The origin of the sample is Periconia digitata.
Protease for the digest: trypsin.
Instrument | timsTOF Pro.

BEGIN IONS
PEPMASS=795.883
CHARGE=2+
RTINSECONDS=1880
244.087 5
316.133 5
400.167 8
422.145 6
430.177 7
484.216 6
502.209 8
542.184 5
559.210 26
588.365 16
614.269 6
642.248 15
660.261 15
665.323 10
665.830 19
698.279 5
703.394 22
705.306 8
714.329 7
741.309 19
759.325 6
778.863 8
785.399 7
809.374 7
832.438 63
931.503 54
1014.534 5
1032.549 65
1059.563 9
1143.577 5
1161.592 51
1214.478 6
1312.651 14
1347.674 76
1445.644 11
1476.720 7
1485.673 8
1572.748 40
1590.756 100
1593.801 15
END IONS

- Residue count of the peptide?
  A total of 14 residues.

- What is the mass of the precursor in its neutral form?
  Subtract 1.00728 from the m/z and multiply the result by 2: 1589.751 Da.

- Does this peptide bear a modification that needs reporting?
  No, nothing to report.

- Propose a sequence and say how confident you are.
  * DQWETVEDGTALVK: almost certain

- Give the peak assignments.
  1590.756 [p] | 1347.674 [y12] | 1032.549 [y10] | 832.438 [y8] | 931.503 [y9] | 1161.592 [y11] | 559.210 [b4] | 703.394 [y7] | 665.830 [y12-NH3^2] | 741.309 [b6-H2O] | 588.365 [y6] | 642.248 [b5-H2O] | 660.261 [b5] | 759.325 [b6] | 1214.478 [b11-H2O] | 1143.577 [y11-H2O] | 1014.534 [y10-H2O] | 542.184 [b4-NH3]

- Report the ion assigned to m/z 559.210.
  The identity of the m/z 559.210 peak is b4: the first 4 residues (DQWE), charge 1+.

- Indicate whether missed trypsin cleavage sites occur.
  No, none.

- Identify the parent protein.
  Carboxypeptidase (PDIGIT_LOCUS6060, A0A9W4UDQ2), residues 587 to 600.